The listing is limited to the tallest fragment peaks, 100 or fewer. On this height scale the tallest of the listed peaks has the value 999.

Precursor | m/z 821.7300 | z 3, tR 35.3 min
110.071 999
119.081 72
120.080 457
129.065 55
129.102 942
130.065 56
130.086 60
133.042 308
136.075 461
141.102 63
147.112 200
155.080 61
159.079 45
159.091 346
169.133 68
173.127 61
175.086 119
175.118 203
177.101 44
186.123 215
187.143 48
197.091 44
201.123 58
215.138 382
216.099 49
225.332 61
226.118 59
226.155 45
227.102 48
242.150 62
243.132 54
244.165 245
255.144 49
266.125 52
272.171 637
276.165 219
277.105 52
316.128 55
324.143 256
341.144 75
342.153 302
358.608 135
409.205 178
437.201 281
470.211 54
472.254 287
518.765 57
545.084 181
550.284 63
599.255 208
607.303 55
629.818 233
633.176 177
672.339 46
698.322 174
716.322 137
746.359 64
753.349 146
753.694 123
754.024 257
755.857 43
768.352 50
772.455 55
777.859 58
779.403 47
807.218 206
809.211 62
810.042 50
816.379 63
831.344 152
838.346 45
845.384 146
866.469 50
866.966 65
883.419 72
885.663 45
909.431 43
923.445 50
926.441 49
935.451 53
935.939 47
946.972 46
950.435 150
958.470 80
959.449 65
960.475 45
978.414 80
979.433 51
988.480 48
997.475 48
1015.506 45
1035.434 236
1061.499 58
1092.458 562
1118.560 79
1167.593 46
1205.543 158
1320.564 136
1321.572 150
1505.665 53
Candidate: GFHQEVFLGKDLGGFDEDAEPR [0.90]
Calculated mass: 2462.1503 Da
Precursor mass error: +7.3 ppm
Bonds covered: 18 of 21
Protein match: 45 kDa calcium-binding protein (SDF4, Q9BRK5)
Protein positions: 76-97
Peak identities: 175.118 -> y1; 272.171 -> y2; 472.254 -> y4; 716.322 -> y6; 831.344 -> y7; 978.414 -> y8; 1035.434 -> y9; 1092.458 -> y10; 1205.543 -> y11; 1320.564 -> y12; 1505.665 -> y14; 753.349 -> y14^2; 883.419 -> y16^2; 997.475 -> y18^2; 1061.499 -> y19^2; 753.694 -> y20^3; 342.153 -> b3; 470.211 -> b4; 599.255 -> b5; 698.322 -> b6; 845.384 -> b7; 958.470 -> b8; 1015.506 -> b9; 629.818 -> b11^2; 255.144 -> y2-17; 988.480 -> y18-18^2; 324.143 -> b3-18; 227.102 -> b4-17^2; 177.101 -> a2; 186.123 -> internal GK; 266.125 -> internal HQ; 110.071 -> imm H; 120.080 -> imm F; 754.024 -> y20^3 M+1; 1321.572 -> y12 M+1

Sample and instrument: Organism: Homo sapiens. Sample conditions: material: urine; clinical group: healthy; extract: protein fraction (ultrafiltration retentate, digested); fraction: fraction 7-9; method: LC-MS/MS, Q Exactive. Frag. method: HCD.